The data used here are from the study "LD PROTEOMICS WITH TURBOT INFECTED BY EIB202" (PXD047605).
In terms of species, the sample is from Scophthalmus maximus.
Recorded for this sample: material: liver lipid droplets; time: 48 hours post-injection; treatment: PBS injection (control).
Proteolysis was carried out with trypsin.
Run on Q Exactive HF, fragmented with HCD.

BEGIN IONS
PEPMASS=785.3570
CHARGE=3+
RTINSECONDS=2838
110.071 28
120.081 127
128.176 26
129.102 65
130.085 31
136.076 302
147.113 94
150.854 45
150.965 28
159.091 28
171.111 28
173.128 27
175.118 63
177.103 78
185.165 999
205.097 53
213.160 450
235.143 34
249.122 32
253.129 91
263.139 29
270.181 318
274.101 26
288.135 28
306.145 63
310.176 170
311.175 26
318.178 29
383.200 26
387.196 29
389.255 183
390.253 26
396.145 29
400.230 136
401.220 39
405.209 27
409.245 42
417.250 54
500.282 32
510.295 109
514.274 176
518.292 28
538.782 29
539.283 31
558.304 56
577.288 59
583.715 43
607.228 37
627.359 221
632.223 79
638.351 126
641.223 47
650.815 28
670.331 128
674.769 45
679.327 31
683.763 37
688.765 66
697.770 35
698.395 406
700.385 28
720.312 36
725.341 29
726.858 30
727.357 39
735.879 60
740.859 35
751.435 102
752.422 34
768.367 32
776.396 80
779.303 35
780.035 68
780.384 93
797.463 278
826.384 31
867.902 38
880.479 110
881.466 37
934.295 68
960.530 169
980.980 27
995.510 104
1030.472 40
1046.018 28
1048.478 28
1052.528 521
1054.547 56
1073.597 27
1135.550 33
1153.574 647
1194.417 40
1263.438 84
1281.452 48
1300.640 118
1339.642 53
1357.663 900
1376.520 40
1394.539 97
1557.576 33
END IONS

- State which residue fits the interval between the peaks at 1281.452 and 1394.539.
  The two peaks differ by 113.087; this matches leucine or isoleucine (L/I), residue mass 113.084.

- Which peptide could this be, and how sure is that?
  SSSC(+57.02)MEHDPYSLYVALNPQR [99%]

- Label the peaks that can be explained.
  {"175.118": "y1", "400.230": "y3", "514.274": "y4", "627.359": "y5", "698.395": "y6", "797.463": "y7", "960.530": "y8", "1073.597": "y9", "934.295": "b8", "1194.417": "b10", "1281.452": "b11", "641.223": "b11++", "1394.539": "b12", "697.770": "b12++", "1557.576": "b13", "779.303": "b13++", "383.200": "y3-NH3", "249.122": "y4-NH3++", "1263.438": "b11-H2O", "632.223": "b11-H2O++", "1376.520": "b12-H2O", "688.765": "b12-H2O++", "110.071": "imm(H)", "136.076": "imm(Y)"}
Likely co-fragmented peptide: VIGFTGDEIQTVYK/2 at m/z 785.41, with y1 147.113, b2 213.160, b3 270.181, y2 310.176, y3 409.245, b4 417.250, y4 510.295, y5 638.351, y6 751.435, y7 880.479, y8 995.510, y9 1052.528, y10 1153.574, y11 1300.640, y12 1357.663